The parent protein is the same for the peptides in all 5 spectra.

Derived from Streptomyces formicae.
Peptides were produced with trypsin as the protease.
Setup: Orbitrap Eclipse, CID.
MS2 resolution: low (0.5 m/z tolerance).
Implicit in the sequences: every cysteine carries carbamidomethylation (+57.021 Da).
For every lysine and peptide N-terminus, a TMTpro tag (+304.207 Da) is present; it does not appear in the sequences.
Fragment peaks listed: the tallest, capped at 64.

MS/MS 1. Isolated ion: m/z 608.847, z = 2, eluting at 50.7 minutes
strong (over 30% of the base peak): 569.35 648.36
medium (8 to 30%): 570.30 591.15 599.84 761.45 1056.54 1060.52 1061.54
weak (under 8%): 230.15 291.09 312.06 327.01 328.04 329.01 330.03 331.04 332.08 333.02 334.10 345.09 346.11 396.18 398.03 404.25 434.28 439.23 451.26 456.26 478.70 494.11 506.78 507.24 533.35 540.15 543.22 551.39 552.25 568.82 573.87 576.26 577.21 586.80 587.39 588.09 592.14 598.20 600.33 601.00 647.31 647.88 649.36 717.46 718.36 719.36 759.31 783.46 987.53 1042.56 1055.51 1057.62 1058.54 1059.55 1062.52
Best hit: EVDLPPSR
Confidence: 0.99
Fragment annotation:
| m/z | ion |
|---|---|
| 569.35 | y5 |
| 648.36 | b3 |
| 761.45 | b4 |
| 599.84 | parent-H2O^2 |
| 570.30 | y5 iso1 |
| 456.26 | y4 |
| 434.28 | b1 |
| 783.46 | y7 |
| 649.36 | b3 iso1 |
| 1042.56 | b7 |
| 439.23 | y4-NH3 |
| 551.39 | y5-H2O |
| 533.35 | b2 |

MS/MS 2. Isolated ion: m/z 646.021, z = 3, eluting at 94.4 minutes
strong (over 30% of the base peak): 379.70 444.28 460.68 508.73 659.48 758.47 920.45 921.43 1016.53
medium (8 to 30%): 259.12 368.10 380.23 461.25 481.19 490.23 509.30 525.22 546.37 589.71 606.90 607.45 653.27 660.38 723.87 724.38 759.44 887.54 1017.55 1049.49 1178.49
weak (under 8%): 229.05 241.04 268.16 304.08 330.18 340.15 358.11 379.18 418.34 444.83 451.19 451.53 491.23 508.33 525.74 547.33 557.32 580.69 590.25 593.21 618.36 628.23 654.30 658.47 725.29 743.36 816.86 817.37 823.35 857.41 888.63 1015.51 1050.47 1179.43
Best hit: LAGLVEEPVAYWER
Confidence: 0.99
Fragment annotation:
| m/z | ion |
|---|---|
| 920.45 | y7 |
| 460.68 | y7^2 |
| 758.47 | b5 |
| 659.48 | b4 |
| 1016.53 | b7 |
| 444.28 | b6^2 |
| 921.43 | y7 iso1 |
| 379.70 | b5^2 |
| 508.73 | b7^2 |
| 724.38 | y5 or y12^2 |
| 653.27 | y4 |
| 606.90 | b9^2 |
| 490.23 | y3 |
| 887.54 | b6 |
| 1017.55 | b7 iso1 |
| 723.87 | b11^2 |
| 759.44 | b5 iso1 |
| 1049.49 | y8 |
| 1178.49 | y9 |
| 589.71 | y9^2 |
| 525.22 | y8^2 |
| 660.38 | b4 iso1 |
| 546.37 | b3 |
| 1050.47 | y8 iso1 |
| 654.30 | y4 iso1 |
| 557.32 | b8^2 |
| 816.86 | b12^2 |
| 1179.43 | y9 iso1 |
| 304.08 | y2 |
| 888.63 | b6 iso1 |
| 823.35 | y6 |
| 491.23 | y3 iso1 |
| 418.34 | b1 |
| 547.33 | b3 iso1 |

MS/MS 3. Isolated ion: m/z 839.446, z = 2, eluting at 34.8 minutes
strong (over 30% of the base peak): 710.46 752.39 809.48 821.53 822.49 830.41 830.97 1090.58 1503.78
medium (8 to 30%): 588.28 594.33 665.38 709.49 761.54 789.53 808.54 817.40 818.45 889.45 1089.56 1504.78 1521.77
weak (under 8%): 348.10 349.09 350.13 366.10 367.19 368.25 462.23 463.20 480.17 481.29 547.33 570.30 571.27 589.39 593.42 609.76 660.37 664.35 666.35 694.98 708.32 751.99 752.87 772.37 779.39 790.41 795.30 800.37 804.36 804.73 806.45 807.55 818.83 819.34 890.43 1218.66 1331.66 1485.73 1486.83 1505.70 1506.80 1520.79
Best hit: QRAETAEQLGDR
Confidence: 0.99
Fragment annotation:
| m/z | ion |
|---|---|
| 1503.78 | b11 |
| 830.41 | parent-H2O^2 |
| 752.39 | b11^2 |
| 1090.58 | b7 |
| 588.28 | y5 |
| 1504.78 | b11 iso1 |
| 789.53 | b4 |
| 889.45 | y8 |
| 761.54 | a4 |
| 1089.56 | y10 |
| 589.39 | b2 |
| 1486.83 | b11-NH3 |
| 1218.66 | b8 |
| 570.30 | y5-H2O |
| 790.41 | b4 iso1 |
| 1485.73 | b11-H2O |
| 660.37 | b3 |
| 1331.66 | b9 |
| 772.37 | b4-NH3 |

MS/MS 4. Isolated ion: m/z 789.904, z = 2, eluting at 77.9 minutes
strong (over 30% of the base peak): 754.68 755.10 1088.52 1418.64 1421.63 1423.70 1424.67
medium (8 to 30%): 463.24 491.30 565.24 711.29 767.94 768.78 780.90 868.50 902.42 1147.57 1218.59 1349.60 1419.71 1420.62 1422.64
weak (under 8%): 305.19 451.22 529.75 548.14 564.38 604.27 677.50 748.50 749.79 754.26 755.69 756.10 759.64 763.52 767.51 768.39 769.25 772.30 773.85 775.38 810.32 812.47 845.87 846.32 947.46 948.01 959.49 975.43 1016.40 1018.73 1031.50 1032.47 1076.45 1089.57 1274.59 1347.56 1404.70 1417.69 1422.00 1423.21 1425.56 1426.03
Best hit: WGYTYTAAWR
Confidence: 0.99
Fragment annotation:
| m/z | ion |
|---|---|
| 1088.52 | y9 |
| 1218.59 | b8 |
| 491.30 | b1 |
| 711.29 | b3 |
| 780.90 | parent-H2O^2 |
| 463.24 | a1 |
| 1147.57 | b7 |
| 868.50 | y7 |
| 975.43 | b5 |
| 1031.50 | y8 |
| 1089.57 | y9 iso1 |
| 812.47 | b4 |
| 604.27 | y5 |
| 1076.45 | b6 |
| 1404.70 | b9 |
| 767.51 | y6 |
| 947.46 | a5 |
| 1032.47 | y8 iso1 |

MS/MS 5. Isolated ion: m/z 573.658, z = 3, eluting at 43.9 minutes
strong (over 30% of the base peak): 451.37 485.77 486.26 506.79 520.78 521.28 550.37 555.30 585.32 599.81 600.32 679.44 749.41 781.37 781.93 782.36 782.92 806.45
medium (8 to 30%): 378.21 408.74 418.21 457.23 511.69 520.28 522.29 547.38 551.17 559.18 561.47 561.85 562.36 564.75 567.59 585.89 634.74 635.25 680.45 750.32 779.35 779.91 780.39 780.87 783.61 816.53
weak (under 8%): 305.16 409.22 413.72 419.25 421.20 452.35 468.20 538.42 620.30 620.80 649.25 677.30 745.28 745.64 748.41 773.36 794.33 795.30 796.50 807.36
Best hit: TDVEGPHEVK
Confidence: 0.99
Fragment annotation:
| m/z | ion |
|---|---|
| 485.77 | y6^2 |
| 521.28 | b2 |
| 550.37 | y2 |
| 599.81 | y8^2 |
| 749.41 | b4 |
| 520.78 | b7^2 |
| 585.32 | b8^2 |
| 451.37 | y1 |
| 679.44 | y3 |
| 806.45 | b5 |
| 634.74 | b9^2 |
| 408.74 | y4^2 |
| 457.23 | y5^2 |
| 750.32 | b4 iso1 |
| 522.29 | b2 iso1 |
| 551.17 | y2 iso1 |
| 680.45 | y3 iso1 |
| 378.21 | a1 |
| 816.53 | y4 |
| 620.30 | b3 |
| 807.36 | b5 iso1 |

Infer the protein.
L-fuco-beta-pyranose dehydrogenase (KY5_1356c, A0A291Q4I1).

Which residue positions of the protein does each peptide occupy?
EVDLPPSR (34-41), WGYTYTAAWR (97-106), TDVEGPHEVK (107-116), QRAETAEQLGDR (126-137), LAGLVEEPVAYWER (304-317).

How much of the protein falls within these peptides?
Coverage: 54 of 324 residues, 17%.